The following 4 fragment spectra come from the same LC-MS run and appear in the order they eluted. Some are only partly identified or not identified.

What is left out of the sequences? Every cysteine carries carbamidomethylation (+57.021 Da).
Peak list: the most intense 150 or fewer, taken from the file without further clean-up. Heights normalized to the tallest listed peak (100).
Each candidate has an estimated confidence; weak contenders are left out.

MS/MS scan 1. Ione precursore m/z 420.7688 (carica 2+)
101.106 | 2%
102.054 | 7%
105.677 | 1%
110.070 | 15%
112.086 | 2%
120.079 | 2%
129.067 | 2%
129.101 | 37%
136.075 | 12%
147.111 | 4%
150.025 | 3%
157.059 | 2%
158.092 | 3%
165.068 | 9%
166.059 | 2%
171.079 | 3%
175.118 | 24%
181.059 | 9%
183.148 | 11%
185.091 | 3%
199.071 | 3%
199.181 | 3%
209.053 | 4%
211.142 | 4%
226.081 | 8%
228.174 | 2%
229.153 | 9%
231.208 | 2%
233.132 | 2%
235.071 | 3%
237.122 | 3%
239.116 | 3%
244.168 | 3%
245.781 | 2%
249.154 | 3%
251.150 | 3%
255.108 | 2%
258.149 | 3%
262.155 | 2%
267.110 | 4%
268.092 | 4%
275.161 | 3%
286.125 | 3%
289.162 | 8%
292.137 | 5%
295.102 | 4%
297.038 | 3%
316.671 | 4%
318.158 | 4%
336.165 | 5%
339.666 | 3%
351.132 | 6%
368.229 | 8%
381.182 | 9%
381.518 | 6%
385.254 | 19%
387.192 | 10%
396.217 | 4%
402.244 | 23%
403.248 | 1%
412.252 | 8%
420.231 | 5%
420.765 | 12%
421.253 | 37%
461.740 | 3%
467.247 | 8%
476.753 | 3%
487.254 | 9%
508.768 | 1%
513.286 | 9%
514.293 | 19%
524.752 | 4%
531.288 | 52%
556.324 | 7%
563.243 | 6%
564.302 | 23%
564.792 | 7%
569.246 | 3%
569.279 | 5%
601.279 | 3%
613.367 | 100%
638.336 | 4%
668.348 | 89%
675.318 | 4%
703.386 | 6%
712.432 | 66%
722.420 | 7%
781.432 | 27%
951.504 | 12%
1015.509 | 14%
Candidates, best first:
1. KVVEPLR, 90%
Modified residues: none
Organism: Drosophila melanogaster
Annotation: 175.118 -> y1, 385.254 -> y3, 514.293 -> y4, 613.367 -> y5, 712.432 -> y6, 228.174 -> b2, 158.092 -> y1-17, 368.229 -> y3-17, 211.142 -> b2-17, 101.106 -> a1, 412.252 -> p-17^2+, 420.765 -> p^2+, 102.054 -> E immonium, 112.086 -> R-17 immonium
Probably co-isolated: ENSM(+15.99)IHELNR, charge 3, m/z 420.20; its peaks: 289.162 -> y2, 402.244 -> y3, 531.288 -> y4, 668.348 -> y5, 781.432 -> y6

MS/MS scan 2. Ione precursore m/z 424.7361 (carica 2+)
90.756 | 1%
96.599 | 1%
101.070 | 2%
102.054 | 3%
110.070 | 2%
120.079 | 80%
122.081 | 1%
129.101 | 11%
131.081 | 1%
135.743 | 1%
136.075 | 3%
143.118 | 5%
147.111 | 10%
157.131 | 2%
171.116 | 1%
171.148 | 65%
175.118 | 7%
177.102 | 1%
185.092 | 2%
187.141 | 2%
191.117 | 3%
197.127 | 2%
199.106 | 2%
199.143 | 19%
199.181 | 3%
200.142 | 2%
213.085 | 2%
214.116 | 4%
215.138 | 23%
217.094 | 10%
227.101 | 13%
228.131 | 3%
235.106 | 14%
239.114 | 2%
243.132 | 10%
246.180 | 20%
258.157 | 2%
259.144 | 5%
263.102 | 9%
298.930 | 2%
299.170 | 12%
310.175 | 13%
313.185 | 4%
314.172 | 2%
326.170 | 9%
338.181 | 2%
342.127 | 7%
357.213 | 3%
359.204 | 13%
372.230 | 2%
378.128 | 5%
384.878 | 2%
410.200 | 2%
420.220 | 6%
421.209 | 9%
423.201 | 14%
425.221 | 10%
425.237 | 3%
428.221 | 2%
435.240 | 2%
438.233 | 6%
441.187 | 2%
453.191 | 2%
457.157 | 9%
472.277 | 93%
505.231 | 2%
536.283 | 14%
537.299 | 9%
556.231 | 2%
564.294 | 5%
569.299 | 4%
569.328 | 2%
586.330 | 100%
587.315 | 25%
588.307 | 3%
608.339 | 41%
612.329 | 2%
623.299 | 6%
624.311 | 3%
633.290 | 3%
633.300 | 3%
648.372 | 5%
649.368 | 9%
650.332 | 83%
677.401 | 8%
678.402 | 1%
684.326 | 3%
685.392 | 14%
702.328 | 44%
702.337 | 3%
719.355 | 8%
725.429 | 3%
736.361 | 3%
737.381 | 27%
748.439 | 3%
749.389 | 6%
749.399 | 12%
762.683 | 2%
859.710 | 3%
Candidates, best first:
1. VVNLTM(+15.99)R, 45%
Annotation: 175.118 -> y1, 536.283 -> y4, 650.332 -> y5, 749.399 -> y6, 199.143 -> b2, 313.185 -> b3, 258.157 -> y2-64, 359.204 -> y3-64, 586.330 -> y5-64, 633.300 -> y5-17, 685.392 -> y6-64, 171.148 -> a2

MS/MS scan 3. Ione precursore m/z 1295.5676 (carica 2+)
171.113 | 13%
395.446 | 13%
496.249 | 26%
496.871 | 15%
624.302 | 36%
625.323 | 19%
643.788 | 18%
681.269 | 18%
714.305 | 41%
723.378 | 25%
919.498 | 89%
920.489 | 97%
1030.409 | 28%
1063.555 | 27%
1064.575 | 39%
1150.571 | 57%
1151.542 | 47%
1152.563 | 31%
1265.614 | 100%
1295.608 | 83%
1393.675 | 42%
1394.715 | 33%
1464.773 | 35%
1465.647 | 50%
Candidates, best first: not identified

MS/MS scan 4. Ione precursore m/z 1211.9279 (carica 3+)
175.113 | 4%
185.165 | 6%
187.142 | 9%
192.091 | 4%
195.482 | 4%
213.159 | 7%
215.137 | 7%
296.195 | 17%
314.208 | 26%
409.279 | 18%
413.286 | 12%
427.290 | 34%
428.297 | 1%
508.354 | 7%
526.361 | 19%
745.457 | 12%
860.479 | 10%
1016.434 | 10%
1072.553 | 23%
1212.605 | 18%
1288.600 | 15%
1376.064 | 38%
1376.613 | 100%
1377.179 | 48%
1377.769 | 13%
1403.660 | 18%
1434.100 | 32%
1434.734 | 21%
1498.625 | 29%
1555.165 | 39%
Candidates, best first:
1. VITLVLEDPAGNTYVQSLSDDDSEPDDKLTVER, 90%
Modified residues: none
Organism: Drosophila melanogaster
Annotation: 745.457 -> y6, 860.479 -> y7, 1072.553 -> y9, 1403.660 -> y12, 213.159 -> b2, 314.208 -> b3, 427.290 -> b4, 526.361 -> b5, 1016.434 -> y18-17^2+, 296.195 -> b3-18, 409.279 -> b4-18, 508.354 -> b5-18, 185.165 -> a2, 428.297 -> b4 isotope

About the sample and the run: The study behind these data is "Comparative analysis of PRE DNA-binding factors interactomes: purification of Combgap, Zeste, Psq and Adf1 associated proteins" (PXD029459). Origin (species): Drosophila melanogaster. The digestion used trypsin. The experiment used Orbitrap Fusion Lumos as its mass spectrometer.